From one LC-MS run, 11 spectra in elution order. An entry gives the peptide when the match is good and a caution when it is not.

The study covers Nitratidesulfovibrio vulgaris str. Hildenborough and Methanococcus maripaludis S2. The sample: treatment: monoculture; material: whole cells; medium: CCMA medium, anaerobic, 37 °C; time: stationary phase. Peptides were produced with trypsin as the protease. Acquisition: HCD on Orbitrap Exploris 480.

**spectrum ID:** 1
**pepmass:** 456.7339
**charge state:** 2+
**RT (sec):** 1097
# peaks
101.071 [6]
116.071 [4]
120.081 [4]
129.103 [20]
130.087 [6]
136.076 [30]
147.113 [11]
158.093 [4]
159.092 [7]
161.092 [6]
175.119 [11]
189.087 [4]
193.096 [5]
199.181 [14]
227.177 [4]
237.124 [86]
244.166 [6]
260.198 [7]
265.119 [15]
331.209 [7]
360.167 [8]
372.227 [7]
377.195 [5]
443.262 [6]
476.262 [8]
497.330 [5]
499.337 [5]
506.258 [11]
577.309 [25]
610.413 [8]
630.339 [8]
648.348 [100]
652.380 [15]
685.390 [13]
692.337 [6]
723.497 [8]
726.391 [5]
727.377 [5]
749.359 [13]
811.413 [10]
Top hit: TYATVW[Oxidation]R
Confidence: 0.90
Stretches of unproven order: none
Annotation: 175.12 (y1) | 377.20 (y2) | 476.26 (y3) | 577.31 (y4) | 648.35 (y5) | 811.41 (y6) | 265.12 (b2) | 158.09 (y1-NH3) | 360.17 (y2-NH3) | 630.34 (y5-H2O) | 237.12 (a2) | 136.08 (imm Y) | 159.09 (imm W)

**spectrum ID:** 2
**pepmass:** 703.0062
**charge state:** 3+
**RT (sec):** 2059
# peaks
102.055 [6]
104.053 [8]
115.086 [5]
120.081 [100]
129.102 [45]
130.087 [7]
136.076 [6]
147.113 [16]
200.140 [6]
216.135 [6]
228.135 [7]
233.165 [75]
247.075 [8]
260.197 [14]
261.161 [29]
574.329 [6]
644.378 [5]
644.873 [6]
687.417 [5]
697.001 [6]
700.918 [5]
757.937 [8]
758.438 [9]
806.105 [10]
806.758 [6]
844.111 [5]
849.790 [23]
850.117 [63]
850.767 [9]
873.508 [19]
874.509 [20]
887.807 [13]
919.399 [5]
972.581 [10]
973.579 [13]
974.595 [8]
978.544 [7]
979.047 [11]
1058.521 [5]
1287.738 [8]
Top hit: AAEDKFGLPEIAYISTESK, carrying a calcium ion in place of two protons (+37.947 Da) at an undetermined site
Confidence: 0.30
Next best: M[Oxidation]DYDRNHEEIENVKIGK via the M+1 peak [0.20]; another sequence or form [0.50]
The evidence is split between these peptides.
Annotation for the leading candidate: 147.11 (y1) | 129.10 (y1-H2O) | 130.09 (y1-NH3) | 216.14 (y2-H2O) | 115.09 (a2) | 697.00 (prec-H2O^3+) | 102.06 (imm E) | 120.08 (imm F) | 136.08 (imm Y)

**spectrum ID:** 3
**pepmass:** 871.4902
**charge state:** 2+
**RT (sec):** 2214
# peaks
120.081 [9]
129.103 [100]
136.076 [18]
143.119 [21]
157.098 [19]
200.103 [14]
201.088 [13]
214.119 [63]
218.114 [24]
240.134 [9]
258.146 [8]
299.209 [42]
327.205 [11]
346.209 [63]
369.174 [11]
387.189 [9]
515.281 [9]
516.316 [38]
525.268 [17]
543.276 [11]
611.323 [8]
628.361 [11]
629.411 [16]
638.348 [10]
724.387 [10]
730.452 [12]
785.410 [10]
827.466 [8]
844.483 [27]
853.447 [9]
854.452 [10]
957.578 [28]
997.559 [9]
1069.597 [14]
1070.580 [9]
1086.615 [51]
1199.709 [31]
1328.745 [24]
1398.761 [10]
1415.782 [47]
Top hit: GVGLSEIELNTLGIKQA
Confidence: 0.99
Cleavage: one end was not made by the enzyme; Stretches of unproven order: G1-V2, T11-L12, G13-I14, Q16-A17
Annotation: 218.11 (y2) | 346.21 (y3) | 516.32 (y5) | 730.45 (y7) | 844.48 (y8) | 957.58 (y9) | 1086.62 (y10) | 1199.71 (y11) | 1328.75 (y12) | 1415.78 (y13) | 157.10 (b2) | 214.12 (b3) | 327.21 (b4) | 543.28 (b6) | 785.41 (b8) | 200.10 (y2-H2O) | 201.09 (y2-NH3) | 827.47 (y8-NH3) | 1069.60 (y10-NH3) | 1398.76 (y13-NH3) | 525.27 (b6-H2O) | 638.35 (b7-H2O) | 129.10 (a2) | 299.21 (a4) | 515.28 (a6) | 240.13 (int GLS-H2O) | 258.15 (int GLS) | 387.19 (int GLSE)

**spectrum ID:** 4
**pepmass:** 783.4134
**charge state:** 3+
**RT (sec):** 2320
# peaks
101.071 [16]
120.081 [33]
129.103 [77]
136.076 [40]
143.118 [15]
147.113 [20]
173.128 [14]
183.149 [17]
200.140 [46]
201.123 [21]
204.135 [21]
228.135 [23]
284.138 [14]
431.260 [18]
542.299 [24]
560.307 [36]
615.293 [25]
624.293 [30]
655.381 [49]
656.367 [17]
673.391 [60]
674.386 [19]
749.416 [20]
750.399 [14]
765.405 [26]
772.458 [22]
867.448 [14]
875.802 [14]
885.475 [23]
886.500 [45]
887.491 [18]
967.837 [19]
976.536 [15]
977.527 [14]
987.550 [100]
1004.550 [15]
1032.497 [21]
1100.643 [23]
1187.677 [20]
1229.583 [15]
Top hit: KVENAIETM[Oxidation]QSITNVIENLGK via the M+1 peak
Confidence: 0.99
Stretches of unproven order: K1-A5, E7-T8, N18-L19
Annotation: 147.11 (y1) | 204.14 (y2) | 431.26 (y4) | 560.31 (y5) | 673.39 (y6) | 772.46 (y7) | 886.50 (y8) | 987.55 (y9) | 1100.64 (y10) | 1187.68 (y11) | 542.30 (b5) | 655.38 (b6) | 885.48 (b8) | 1032.50 (b9) | 624.29 (b11^2+) | 129.10 (y1-H2O) | 656.37 (y6-NH3) | 867.45 (b8-H2O) | 1229.58 (b11-H2O) | 615.29 (b11-H2O^2+) | 173.13 (int SI-CO) | 200.14 (int NL-CO) | 201.12 (int SI) | 228.14 (int NL) | 101.07 (imm Q)

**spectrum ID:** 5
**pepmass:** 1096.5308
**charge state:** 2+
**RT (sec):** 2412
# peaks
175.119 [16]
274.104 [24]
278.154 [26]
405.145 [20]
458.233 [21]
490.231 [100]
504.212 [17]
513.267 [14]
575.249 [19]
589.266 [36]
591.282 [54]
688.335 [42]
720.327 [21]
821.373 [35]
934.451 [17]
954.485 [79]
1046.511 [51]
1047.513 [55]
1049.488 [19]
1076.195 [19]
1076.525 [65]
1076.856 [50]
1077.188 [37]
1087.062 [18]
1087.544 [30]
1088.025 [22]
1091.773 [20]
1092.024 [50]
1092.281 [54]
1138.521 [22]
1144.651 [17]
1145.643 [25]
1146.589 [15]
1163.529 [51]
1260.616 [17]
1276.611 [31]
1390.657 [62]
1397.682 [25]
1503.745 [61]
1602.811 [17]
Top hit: ALSGEMVLNLNDLTETPDMK via the M+1 peak
Confidence: 0.90
Stretches of unproven order: A1-M6, P17-D18, M19-K20
Annotation: 278.15 (y2) | 490.23 (y4) | 591.28 (y5) | 720.33 (y6) | 821.37 (y7) | 934.45 (y8) | 1049.49 (y9) | 1163.53 (y10) | 1276.61 (y11) | 1390.66 (y12) | 1503.75 (y13) | 1602.81 (y14) | 589.27 (b6) | 688.34 (b7) | 274.10 (int SGE) | 405.15 (int SGEM)

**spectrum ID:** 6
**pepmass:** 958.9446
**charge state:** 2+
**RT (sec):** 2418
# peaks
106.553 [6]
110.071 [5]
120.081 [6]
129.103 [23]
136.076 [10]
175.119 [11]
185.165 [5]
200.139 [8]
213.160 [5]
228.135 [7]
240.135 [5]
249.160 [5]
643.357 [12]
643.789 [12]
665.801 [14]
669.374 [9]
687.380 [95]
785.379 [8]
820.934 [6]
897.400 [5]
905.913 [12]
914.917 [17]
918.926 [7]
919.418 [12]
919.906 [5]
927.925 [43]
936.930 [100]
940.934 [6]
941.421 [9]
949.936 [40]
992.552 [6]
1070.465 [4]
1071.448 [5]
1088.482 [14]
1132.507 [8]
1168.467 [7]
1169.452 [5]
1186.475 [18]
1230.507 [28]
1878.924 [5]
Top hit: unidentified

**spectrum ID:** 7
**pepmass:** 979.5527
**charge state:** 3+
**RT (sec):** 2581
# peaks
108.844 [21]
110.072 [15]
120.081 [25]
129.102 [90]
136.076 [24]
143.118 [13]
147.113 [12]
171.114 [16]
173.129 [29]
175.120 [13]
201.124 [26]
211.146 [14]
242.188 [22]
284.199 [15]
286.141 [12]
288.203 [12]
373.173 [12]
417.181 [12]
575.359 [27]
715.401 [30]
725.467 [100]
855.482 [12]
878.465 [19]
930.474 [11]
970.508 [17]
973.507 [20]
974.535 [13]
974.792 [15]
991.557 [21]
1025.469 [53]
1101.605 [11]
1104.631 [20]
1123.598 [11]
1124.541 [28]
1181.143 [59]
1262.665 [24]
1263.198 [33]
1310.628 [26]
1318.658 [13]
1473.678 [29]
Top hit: GIIKYPELYNGLDINKIIYPLESAAK via the M+1 peak
Confidence: 0.90
Stretches of unproven order: G1-I2, P6-K16, P20-A25
Annotation: 147.11 (y1) | 715.40 (y7) | 878.47 (y8) | 991.56 (y9) | 1104.63 (y10) | 1181.14 (y21^2+) | 1262.67 (y22^2+) | 171.11 (b2) | 284.20 (b3) | 575.36 (b5) | 129.10 (y1-H2O) | 201.12 (y2-NH3) | 974.54 (y9-NH3) | 1123.60 (y20-H2O^2+) | 143.12 (a2) | 286.14 (int GLD) | 136.08 (imm Y)

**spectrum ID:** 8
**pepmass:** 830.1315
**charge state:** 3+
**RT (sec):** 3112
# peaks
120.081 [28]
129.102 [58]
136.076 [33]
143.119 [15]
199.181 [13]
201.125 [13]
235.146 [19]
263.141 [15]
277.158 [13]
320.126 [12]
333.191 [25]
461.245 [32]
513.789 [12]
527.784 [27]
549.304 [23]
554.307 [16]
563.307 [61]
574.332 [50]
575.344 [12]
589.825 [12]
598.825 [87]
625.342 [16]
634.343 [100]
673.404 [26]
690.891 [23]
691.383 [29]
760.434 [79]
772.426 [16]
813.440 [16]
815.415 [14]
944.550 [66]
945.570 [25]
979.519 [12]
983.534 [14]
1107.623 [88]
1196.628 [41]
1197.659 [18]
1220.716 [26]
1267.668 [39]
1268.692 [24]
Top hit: GLTSGRGPTGVAAAAIYIASVLQGTR via the M+1 peak
Confidence: 0.90
Stretches of unproven order: G1-V11, I18-A19, G24-R26
Annotation: 333.19 (y3) | 461.25 (y4) | 574.33 (y5) | 673.40 (y6) | 760.43 (y7) | 944.55 (y9) | 1107.62 (y10) | 554.31 (y10^2+) | 1220.72 (y11) | 983.53 (b11) | 527.78 (b12^2+) | 563.31 (b13^2+) | 1196.63 (b14) | 598.83 (b14^2+) | 1267.67 (b15) | 634.34 (b15^2+) | 690.89 (b16^2+) | 772.43 (b17^2+) | 589.83 (b14-H2O^2+) | 625.34 (b15-H2O^2+) | 143.12 (a2) | 277.16 (int IY) | 136.08 (imm Y)

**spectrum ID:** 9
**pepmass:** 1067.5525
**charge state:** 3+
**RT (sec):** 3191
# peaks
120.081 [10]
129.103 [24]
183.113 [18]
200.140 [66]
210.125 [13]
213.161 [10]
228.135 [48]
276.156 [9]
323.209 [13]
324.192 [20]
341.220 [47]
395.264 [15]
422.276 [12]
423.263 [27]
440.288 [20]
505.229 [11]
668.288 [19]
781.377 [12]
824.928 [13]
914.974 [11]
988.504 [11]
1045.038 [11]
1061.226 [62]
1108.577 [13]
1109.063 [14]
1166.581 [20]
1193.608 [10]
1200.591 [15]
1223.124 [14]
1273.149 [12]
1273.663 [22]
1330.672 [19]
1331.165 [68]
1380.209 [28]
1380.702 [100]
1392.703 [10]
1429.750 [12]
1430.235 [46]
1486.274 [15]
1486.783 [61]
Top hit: QVLVVDTLDQ[Deamidated]IFGKLEAEGYAKIYNDEK via the M+1 peak
Confidence: 0.85
Next best: QVLVVDTLDQIFGKLEAEGYAKIYNDEK via the M+2 peak [0.05]
The extra dalton could be deamidation or an isotope peak.
Stretches of unproven order: Q1-V2, Q10-G13, K14-E18, G19-K22, N25-D26, E27-K28
Annotation for the leading candidate: 276.16 (y2) | 505.23 (y4) | 668.29 (y5) | 781.38 (y6) | 1200.59 (y10) | 1109.06 (y19^2+) | 1166.58 (y20^2+) | 1223.12 (y21^2+) | 1273.66 (y22^2+) | 1331.17 (y23^2+) | 1380.70 (y24^2+) | 1430.24 (y25^2+) | 1486.78 (y26^2+) | 228.14 (b2) | 341.22 (b3) | 440.29 (b4) | 1429.75 (b13) | 129.10 (y1-H2O) | 210.13 (b2-H2O) | 323.21 (b3-H2O) | 324.19 (b3-NH3) | 422.28 (b4-H2O) | 423.26 (b4-NH3) | 200.14 (a2) | 1061.23 (prec-H2O^3+) | 213.16 (int VL) | 120.08 (imm F)

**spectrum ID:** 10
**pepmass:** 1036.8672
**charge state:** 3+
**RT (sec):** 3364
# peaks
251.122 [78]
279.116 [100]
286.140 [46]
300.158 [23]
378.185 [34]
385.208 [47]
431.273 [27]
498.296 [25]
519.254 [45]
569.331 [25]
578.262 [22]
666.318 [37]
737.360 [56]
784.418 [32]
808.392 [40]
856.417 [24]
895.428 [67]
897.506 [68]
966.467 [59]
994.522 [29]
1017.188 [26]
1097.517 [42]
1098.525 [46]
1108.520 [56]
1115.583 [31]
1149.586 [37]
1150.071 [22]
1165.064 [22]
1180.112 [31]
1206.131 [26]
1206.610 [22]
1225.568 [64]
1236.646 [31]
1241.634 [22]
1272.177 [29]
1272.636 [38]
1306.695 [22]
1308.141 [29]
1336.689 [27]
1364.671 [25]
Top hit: DGLVIASQIP[Oxidation]SNLDSELIGAMASAAFGSAER via the M+2 peak
Confidence: 0.90
Stretches of unproven order: D1-L3, S7-Q8, P10-I18, G19-A20, G27-R31
Annotation: 519.25 (y5) | 666.32 (y6) | 737.36 (y7) | 808.39 (y8) | 895.43 (y9) | 966.47 (y10) | 1097.52 (y11) | 1225.57 (y13) | 286.14 (b3) | 385.21 (b4) | 498.30 (b5) | 569.33 (b6) | 784.42 (b8) | 897.51 (b9) | 251.12 (y5-H2O^2+) | 1306.70 (b13-H2O) | 1098.53 (y11 M+1)

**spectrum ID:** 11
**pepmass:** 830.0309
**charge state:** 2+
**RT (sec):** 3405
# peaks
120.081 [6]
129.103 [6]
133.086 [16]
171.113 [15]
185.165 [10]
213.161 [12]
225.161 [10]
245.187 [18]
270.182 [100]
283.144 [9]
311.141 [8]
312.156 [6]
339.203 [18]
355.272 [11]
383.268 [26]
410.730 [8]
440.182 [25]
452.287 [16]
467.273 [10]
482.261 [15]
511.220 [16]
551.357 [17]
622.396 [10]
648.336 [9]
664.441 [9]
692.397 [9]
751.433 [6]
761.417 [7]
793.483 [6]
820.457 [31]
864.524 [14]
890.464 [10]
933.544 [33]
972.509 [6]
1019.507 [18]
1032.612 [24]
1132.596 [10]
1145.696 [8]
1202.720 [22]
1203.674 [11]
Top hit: GLVIPVDVAPIQIVLI
Confidence: 0.90
Cleavage: one end was not made by the enzyme; Stretches of unproven order: G1-L2, P5-V8, P10-Q12, I13-V14
Annotation: 245.19 (y2) | 171.11 (b2) | 270.18 (b3) | 383.27 (b4) | 793.48 (b8) | 864.52 (b9) | 1202.72 (b12) | 355.27 (a4) | 312.16 (int PVD) | 339.20 (int PIQ) | 452.29 (int PIQI) | 482.26 (int PVDVA) | 551.36 (int PIQIV) | 664.44 (int PIQIVL)